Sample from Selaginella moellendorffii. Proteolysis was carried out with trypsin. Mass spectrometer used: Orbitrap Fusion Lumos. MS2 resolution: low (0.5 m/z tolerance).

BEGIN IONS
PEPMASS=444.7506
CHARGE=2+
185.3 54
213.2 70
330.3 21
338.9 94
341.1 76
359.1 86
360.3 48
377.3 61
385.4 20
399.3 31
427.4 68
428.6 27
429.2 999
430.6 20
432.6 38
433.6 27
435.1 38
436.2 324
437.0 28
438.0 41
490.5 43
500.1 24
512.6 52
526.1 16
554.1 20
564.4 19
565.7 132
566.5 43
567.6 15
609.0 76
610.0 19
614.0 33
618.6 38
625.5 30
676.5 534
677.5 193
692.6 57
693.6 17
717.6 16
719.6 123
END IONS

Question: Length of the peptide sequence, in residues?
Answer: Number of residues: 7.

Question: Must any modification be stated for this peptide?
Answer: No, none.

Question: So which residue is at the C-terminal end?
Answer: The residue is arginine (R).

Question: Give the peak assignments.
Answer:
185.3 a2
213.2 b2
338.9 y5^2
359.1 y3-18
377.3 y3
399.3 b3
436.2 prec-18^2
490.5 y4
512.6 b4
676.5 y5
677.5 y5 M+1

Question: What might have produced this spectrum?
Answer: LVWLSDR
Assignment confidence: highly likely, 90%
Alternative assignments: n/a

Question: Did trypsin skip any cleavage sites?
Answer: None.